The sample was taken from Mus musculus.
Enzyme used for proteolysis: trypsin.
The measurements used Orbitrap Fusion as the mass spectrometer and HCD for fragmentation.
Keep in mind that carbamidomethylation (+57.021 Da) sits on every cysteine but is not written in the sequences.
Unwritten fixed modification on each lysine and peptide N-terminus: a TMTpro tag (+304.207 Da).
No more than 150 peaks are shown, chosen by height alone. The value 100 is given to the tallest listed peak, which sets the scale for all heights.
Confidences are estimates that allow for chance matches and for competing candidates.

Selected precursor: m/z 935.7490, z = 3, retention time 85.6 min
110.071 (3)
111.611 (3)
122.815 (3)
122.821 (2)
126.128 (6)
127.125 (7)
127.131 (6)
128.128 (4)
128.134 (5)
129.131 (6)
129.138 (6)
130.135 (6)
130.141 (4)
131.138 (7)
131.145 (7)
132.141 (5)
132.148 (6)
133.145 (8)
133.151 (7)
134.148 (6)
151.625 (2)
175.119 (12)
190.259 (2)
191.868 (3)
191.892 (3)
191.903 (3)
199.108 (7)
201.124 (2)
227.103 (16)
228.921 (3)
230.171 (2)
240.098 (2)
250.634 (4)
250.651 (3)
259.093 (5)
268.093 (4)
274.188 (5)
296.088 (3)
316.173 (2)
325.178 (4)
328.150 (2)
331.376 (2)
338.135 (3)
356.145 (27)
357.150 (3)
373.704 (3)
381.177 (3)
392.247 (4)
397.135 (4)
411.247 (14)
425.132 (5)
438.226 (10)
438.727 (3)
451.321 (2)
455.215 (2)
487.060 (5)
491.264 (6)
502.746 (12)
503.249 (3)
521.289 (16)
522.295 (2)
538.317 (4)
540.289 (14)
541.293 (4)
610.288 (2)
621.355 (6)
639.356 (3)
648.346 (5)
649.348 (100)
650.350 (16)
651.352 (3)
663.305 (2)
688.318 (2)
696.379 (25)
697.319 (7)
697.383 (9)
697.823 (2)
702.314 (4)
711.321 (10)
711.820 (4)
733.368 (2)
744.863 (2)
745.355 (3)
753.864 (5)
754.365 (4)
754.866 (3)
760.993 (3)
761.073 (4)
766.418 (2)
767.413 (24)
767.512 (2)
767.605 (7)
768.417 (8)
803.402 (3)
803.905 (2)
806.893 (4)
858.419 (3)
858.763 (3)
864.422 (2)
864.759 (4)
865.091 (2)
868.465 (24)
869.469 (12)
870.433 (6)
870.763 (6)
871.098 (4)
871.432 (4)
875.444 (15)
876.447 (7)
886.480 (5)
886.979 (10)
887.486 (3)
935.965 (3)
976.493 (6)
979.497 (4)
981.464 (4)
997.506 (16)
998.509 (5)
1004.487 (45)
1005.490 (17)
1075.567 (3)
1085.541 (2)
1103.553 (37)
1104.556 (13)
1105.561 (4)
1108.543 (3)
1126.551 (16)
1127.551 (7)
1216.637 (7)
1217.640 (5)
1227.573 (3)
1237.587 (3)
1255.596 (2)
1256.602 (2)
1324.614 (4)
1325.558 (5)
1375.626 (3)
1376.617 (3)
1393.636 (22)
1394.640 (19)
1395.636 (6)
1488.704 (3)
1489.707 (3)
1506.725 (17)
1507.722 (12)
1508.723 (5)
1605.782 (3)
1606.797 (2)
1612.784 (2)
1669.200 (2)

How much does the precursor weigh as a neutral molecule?
2804.225 Da, calculated as (m/z − 1.00728) × 3.

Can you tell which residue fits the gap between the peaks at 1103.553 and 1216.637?
The gap equals 113.084 and corresponds to leucine or isoleucine (L/I), which has a residue mass of 113.084.

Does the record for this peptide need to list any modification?
Yes, specifically phosphorylation on S9 and phosphorylation on S10.

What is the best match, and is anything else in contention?
SEQPEEVLS(+79.97)S(+79.97)EEETAGVEHVR
Assignment confidence: secure, 99%

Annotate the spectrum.
110.071 H immonium | 126.128 reporter ion | 127.125 reporter ion | 127.131 reporter ion | 128.128 reporter ion | 128.134 reporter ion | 129.131 reporter ion | 129.138 reporter ion | 130.135 reporter ion | 130.141 reporter ion | 131.138 reporter ion | 131.145 reporter ion | 132.141 reporter ion | 132.148 reporter ion | 133.145 reporter ion | 133.151 reporter ion | 134.148 reporter ion | 175.119 y1 | 199.108 internal PE-CO | 227.103 internal PE | 259.093 internal EE | 274.188 y2 | 338.135 internal PEE-H2O | 356.145 internal PEE | 357.150 internal PEE M+1 | 392.247 b1 | 411.247 y3 | 455.215 internal PEEV | 521.289 b2 | 522.295 b2 M+1 | 540.289 y4 | 541.293 y4 M+1 | 621.355 a3 | 639.356 y5 | 649.348 b3 | 650.350 b3 M+1 | 651.352 b3 M+2 | 696.379 y6 | 697.383 y6 M+1 | 767.413 y7 | 768.417 y7 M+1 | 858.419 b5-NH3 | 868.465 y8 | 869.469 y8 M+1 | 875.444 b5 | 876.447 b5 M+1 | 976.493 a6 | 979.497 y9-H2O | 997.506 y9 | 998.509 y9 M+1 | 1004.487 b6 | 1005.490 b6 M+1 | 1075.567 a7 | 1085.541 b7-H2O | 1103.553 b7 | 1104.556 b7 M+1 | 1105.561 b7 M+2 | 1108.543 y10-H2O | 1126.551 y10 | 1127.551 y10 M+1 | 1216.637 b8 | 1217.640 b8 M+1 | 1237.587 y11-H2O | 1255.596 y11 | 1256.602 y11 M+1 | 1324.614 y12-H3PO4

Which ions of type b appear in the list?
b1, b2, b3, b5, b6, b7 and b8.